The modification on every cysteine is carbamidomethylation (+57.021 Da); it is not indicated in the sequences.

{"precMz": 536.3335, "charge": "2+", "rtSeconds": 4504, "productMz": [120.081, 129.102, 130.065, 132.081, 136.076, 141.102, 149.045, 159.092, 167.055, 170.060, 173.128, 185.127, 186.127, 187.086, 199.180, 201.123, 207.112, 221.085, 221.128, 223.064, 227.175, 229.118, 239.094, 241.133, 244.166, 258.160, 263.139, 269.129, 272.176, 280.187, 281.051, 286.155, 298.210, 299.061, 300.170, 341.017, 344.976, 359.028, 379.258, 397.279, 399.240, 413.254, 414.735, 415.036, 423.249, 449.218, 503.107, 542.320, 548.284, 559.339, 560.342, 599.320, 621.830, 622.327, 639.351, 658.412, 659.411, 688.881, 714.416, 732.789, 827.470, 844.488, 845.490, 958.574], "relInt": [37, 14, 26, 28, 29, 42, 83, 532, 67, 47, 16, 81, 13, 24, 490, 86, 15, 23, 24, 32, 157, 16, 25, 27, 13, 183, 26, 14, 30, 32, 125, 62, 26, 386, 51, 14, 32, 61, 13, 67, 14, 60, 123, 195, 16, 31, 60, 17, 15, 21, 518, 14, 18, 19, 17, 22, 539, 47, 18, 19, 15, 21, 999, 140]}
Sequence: LLWVYVIR(+10) (prob. 99%)
Theoretical neutral mass: 1070.6516 Da; Explained intensity: 70%; Source protein: Protein furry homolog-like (FRYL, O94915); Protein's organism: Homo sapiens; Observed mass: 1070.652 Da
Peaks accounted for:
185.127 → y1+
298.210 → y2+
397.279 → y3+
560.342 → y4+
659.411 → y5+
845.490 → y6+
423.249 → y6++
958.574 → y7+
227.175 → b2+
413.254 → b3+
414.735 → y6-NH3++
199.180 → a2+
258.160 → int. WV-CO
263.139 → int. VY
272.176 → int. LW-CO
286.155 → int. WV
300.170 → int. LW
399.240 → int. LWV
449.218 → int. WVY
548.284 → int. WVYV
136.076 → immonium Y
159.092 → immonium W
186.127 → y1+ M+1

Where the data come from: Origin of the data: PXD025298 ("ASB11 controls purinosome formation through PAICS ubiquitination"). Source species: Homo sapiens. The study asks how the E3 ligase adaptor ASB11 controls purinosome formation through ubiquitination of the purine synthesis enzyme PAICS. Cells overexpressing ASB11 (heavy SILAC) or an empty vector (light SILAC) were treated with MG132 and mixed, and ubiquitinated peptides were enriched to map ASB11 substrates. Recorded for this sample: material: kidney cells; treatment: proteasome inhibitor MG132; dose: 1 mM; time: 16 hours; medium: SILAC DMEM with 10% dialyzed fetal bovine serum; extract: K-ε-GG ubiquitin remnant peptide enrichment; method: SILAC (heavy Arg10/Lys6 vs light), Orbitrap Elite; silac mix: ASB11 overexpression (heavy) vs empty vector (light). Peptides were produced with trypsin as the protease. Ion dissociation was performed by HCD.